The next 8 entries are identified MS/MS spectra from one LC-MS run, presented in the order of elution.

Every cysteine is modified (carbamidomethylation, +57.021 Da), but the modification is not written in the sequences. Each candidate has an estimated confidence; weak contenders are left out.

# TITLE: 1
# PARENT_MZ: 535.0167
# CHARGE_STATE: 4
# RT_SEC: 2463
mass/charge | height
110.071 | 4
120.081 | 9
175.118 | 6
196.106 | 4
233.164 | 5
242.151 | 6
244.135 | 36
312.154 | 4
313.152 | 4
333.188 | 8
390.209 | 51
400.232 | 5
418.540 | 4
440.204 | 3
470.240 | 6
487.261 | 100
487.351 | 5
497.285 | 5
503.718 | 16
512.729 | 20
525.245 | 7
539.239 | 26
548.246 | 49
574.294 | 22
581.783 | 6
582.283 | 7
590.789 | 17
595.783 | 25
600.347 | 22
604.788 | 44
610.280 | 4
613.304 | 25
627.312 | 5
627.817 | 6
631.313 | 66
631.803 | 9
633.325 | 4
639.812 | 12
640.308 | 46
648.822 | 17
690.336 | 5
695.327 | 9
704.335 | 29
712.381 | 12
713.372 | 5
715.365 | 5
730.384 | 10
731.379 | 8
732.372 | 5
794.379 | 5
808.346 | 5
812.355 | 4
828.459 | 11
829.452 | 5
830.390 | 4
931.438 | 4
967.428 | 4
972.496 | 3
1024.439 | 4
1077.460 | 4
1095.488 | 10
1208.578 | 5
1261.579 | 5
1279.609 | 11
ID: ESLFHSEHGALAQVGSPGASR - secure
Modifications: none | Precursor mass error: +1.3 ppm | Cleavages seen: 12 of 20 | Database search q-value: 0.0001 | Taxon: Rattus norvegicus | Measured neutral mass: 2136.038 Da
Fragment ions: 175.118 [y1], 333.188 [y3], 390.209 [y4], 487.261 [y5], 244.135 [y5^2], 574.294 [y6], 631.313 [y7], 730.384 [y8], 967.428 [b8], 1024.439 [b9], 512.729 [b9^2], 1095.488 [b10], 548.246 [b10^2], 1208.578 [b11], 604.788 [b11^2], 1279.609 [b12], 640.308 [b12^2], 704.335 [b13^2], 470.240 [y5-NH3], 613.304 [y7-H2O], 712.381 [y8-H2O], 312.154 [b3-H2O], 812.355 [b7-H2O], 503.718 [b9-H2O^2], 539.239 [b10-H2O^2], 595.783 [b11-H2O^2], 695.327 [b13-H2O^2], 242.151 [int. GAL], 313.152 [int. SPGA], 110.071 [imm(H)], 120.081 [imm(F)]

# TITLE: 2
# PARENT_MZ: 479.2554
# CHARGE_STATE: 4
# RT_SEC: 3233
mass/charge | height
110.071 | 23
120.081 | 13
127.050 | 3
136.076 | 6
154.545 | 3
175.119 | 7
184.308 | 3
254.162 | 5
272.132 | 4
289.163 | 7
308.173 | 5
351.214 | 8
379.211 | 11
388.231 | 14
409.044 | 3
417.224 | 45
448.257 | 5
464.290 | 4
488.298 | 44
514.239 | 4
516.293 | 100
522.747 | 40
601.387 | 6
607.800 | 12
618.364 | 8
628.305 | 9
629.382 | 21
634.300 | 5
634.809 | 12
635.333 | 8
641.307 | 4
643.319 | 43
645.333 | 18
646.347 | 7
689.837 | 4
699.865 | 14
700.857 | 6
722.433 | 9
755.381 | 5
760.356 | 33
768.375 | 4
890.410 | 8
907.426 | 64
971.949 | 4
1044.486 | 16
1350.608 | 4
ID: RPYVIAGLHFDQEVNR - secure
Modifications: none | Precursor mass error: +0.9 ppm | Cleavages seen: 12 of 15 | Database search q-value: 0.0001 | Taxon: Rattus norvegicus | Measured neutral mass: 1912.992 Da
Fragment ions: 175.119 [y1], 289.163 [y2], 388.231 [y3], 645.333 [y5], 760.356 [y6], 907.426 [y7], 1044.486 [y8], 522.747 [y8^2], 607.800 [y10^2], 643.319 [y11^2], 699.865 [y12^2], 254.162 [b2], 417.224 [b3], 516.293 [b4], 629.382 [b5], 272.132 [y2-NH3], 628.305 [y5-NH3], 890.410 [y7-NH3], 514.239 [y8-NH3^2], 634.809 [y11-NH3^2], 755.381 [b13-NH3^2], 488.298 [a4], 601.387 [a5], 308.173 [int. GLH], 379.211 [int. AGLH], 110.071 [imm(H)], 120.081 [imm(F)], 136.076 [imm(Y)]

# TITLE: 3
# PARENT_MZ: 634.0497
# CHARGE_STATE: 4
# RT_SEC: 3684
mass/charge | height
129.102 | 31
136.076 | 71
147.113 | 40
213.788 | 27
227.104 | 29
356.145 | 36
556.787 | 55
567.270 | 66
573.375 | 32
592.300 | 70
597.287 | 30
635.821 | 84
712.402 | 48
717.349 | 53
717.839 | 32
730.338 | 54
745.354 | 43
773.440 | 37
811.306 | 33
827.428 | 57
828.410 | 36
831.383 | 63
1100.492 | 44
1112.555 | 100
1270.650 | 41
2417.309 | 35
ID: MKDLQEPEEYSAGDLDHDLSIK - probable
Modifications: none | Precursor mass error: +0.3 ppm | Cleavages seen: 8 of 21 | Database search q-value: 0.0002 | Taxon: Rattus norvegicus | Measured neutral mass: 2532.170 Da
Fragment ions: 147.113 [y1], 712.402 [y6], 827.428 [y7], 1112.555 [y10], 556.787 [y10^2], 592.300 [y11^2], 1270.650 [y12], 635.821 [y12^2], 717.349 [y13^2], 745.354 [b6], 1100.492 [b9], 129.102 [y1-H2O], 227.104 [int. EP], 356.145 [int. EPE], 136.076 [imm(Y)]

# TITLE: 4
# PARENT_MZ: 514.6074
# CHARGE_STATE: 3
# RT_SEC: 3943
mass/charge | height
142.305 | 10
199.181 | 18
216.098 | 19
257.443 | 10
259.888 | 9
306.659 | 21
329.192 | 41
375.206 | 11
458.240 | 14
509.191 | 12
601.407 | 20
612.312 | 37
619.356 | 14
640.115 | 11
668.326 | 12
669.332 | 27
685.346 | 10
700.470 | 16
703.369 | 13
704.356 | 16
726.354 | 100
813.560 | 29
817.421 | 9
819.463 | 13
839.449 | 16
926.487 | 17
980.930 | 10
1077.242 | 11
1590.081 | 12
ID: LLGGFQSLGGPGEPGR - probable
Modifications: none | Precursor mass error: +0.4 ppm | Cleavages seen: 7 of 15 | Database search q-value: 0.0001 | Taxon: Rattus norvegicus | Measured neutral mass: 1540.800 Da
Fragment ions: 329.192 [y3], 458.240 [y4], 612.312 [y6], 306.659 [y6^2], 669.332 [y7], 726.354 [y8], 839.449 [y9], 926.487 [y10], 703.369 [b7], 199.181 [a2], 216.098 [int. QS], 375.206 [int. LGGF]

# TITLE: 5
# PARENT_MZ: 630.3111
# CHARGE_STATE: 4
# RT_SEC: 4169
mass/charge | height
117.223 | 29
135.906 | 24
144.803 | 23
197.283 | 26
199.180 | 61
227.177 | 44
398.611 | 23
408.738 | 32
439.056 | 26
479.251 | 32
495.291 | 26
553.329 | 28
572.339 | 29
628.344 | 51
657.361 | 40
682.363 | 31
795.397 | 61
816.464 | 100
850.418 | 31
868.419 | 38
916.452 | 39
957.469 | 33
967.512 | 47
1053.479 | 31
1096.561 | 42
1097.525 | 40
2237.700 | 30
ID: ILVSCNNQQDLHEWVEHLQR - probable
Modifications: only the fixed ones | Precursor mass error: -1.2 ppm | Cleavages seen: 8 of 19 | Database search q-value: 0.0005 | Taxon: Rattus norvegicus | Measured neutral mass: 2517.215 Da
Fragment ions: 553.329 [y4], 682.363 [y5], 967.512 [y7], 1096.561 [y8], 795.397 [y12^2], 916.452 [y14^2], 1053.479 [y16^2], 227.177 [b2], 850.418 [y13-H2O^2], 199.180 [a2]

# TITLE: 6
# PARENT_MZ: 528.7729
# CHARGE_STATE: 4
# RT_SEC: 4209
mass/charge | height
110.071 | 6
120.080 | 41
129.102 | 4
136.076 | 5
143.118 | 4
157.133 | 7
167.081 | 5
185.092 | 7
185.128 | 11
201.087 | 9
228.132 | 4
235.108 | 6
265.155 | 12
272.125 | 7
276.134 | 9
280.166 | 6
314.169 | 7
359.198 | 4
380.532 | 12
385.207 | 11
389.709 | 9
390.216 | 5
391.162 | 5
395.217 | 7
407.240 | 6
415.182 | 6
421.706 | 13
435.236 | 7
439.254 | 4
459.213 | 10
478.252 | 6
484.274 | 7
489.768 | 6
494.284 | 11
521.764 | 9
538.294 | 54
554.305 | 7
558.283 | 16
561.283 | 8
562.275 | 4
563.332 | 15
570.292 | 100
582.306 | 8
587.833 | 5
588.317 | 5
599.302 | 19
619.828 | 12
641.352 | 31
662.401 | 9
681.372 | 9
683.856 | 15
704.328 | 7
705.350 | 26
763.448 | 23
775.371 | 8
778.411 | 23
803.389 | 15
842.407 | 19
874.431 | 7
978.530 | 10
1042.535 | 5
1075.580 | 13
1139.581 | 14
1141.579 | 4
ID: LAEAVDFGAVPSLHFVHM(ox)R - secure
Modifications: oxidation on M18 | Precursor mass error: +0.1 ppm | Cleavages seen: 15 of 18 | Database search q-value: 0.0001 | Taxon: Rattus norvegicus | Measured neutral mass: 2111.062 Da
Fragment ions: 459.213 [y3], 558.283 [y4], 705.350 [y5], 842.407 [y6], 421.706 [y6^2], 478.252 [y7^2], 1042.535 [y8], 521.764 [y8^2], 1139.581 [y9], 570.292 [y9^2], 380.532 [y9^3], 619.828 [y10^2], 683.856 [y12^2], 185.128 [b2], 314.169 [b3], 385.207 [b4], 484.274 [b5], 599.302 [b6], 803.389 [b8], 874.431 [b9], 395.217 [y3-CH4SO], 494.284 [y4-CH4SO], 641.352 [y5-CH4SO], 778.411 [y6-CH4SO], 389.709 [y6-CH4SO^2], 978.530 [y8-CH4SO], 489.768 [y8-CH4SO^2], 1075.580 [y9-CH4SO], 538.294 [y9-CH4SO^2], 561.283 [y9-H2O^2], 157.133 [a2], 167.081 [int. PS-H2O], 185.092 [int. PS], 201.087 [int. AE], 228.132 [int. GAV], 272.125 [int. AEA], 276.134 [int. FGA], 391.162 [int. DFGA], 415.182 [int. EAVD], 435.236 [int. PSLH], 582.306 [int. PSLHF], 681.372 [int. PSLHFV], 110.071 [imm(H)], 120.080 [imm(F)]

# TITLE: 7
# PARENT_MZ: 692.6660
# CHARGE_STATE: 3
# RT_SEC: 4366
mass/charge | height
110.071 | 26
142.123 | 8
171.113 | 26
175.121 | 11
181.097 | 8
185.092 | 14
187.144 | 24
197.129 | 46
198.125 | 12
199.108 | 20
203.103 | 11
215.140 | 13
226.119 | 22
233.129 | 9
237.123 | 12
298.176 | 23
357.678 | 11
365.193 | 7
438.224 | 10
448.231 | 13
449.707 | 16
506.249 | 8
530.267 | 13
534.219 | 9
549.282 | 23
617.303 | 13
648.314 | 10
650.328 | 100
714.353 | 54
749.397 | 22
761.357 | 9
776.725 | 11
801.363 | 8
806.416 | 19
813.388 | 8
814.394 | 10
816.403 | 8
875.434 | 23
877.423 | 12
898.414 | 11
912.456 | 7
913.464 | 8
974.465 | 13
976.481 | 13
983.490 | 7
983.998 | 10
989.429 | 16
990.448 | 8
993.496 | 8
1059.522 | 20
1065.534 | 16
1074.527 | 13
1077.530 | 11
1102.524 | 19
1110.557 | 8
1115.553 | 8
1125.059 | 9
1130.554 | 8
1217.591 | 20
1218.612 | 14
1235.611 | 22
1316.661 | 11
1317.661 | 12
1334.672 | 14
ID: FGFLHEEELPYPNAAADR - probable
Modifications: none | Precursor mass error: +0.6 ppm | Cleavages seen: 7 of 17 | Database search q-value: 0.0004 | Measured neutral mass: 2074.976 Da
Fragment ions: 175.121 [y1], 181.097 [y3^2], 617.303 [y6], 714.353 [y7], 357.678 [y7^2], 877.423 [y8], 974.465 [y9], 989.429 [b8], 1102.524 [b9], 1074.527 [a9], 110.071 [imm(H)]

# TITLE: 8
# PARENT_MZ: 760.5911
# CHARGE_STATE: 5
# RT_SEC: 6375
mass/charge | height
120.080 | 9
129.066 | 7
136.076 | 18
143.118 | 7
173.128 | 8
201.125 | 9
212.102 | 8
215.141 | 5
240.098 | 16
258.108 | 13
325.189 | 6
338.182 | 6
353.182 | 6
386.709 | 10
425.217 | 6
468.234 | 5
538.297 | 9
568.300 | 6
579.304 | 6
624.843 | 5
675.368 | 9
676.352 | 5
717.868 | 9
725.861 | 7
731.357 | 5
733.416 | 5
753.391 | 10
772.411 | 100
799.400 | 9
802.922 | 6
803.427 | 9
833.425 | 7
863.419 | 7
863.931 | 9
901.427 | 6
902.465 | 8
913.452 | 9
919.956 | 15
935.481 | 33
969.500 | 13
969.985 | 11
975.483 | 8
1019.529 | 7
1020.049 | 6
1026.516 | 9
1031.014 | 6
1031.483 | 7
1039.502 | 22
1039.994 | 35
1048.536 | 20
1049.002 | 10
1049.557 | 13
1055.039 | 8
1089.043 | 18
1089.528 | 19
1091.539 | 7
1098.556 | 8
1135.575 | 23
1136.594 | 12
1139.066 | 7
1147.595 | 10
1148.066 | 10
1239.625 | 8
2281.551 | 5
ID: EQLEEQLRPLPAHDYFEVVAADLSLYPHLYSR - probable
Modifications: none | Precursor mass error: +3.6 ppm | Cleavages seen: 12 of 31 | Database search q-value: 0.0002 | Taxon: Rattus norvegicus | Measured neutral mass: 3797.919 Da
Fragment ions: 425.217 [y3], 538.297 [y4], 675.368 [y5], 338.182 [y5^2], 772.411 [y6], 386.709 [y6^2], 935.481 [y7], 468.234 [y7^2], 1135.575 [y9], 568.300 [y9^2], 624.843 [y10^2], 717.868 [y12^2], 753.391 [y13^2], 802.922 [y14^2], 258.108 [b2], 1026.516 [b8], 1147.595 [b19^2], 240.098 [b2-H2O], 353.182 [b3-H2O], 975.483 [b16-NH3^2], 1039.502 [b17-H2O^2], 1039.994 [b17-NH3^2], 1089.043 [b18-H2O^2], 1089.528 [b18-NH3^2], 1139.066 [b19-NH3^2], 173.128 [int. LS-CO], 201.125 [int. LS], 120.080 [imm(F)], 136.076 [imm(Y)], 803.427 [y14^2 isotope]

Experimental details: The biological source of the sample is Rattus norvegicus. The digestion used trypsin. Instrument: Orbitrap Exploris 480 (fragmentation by HCD).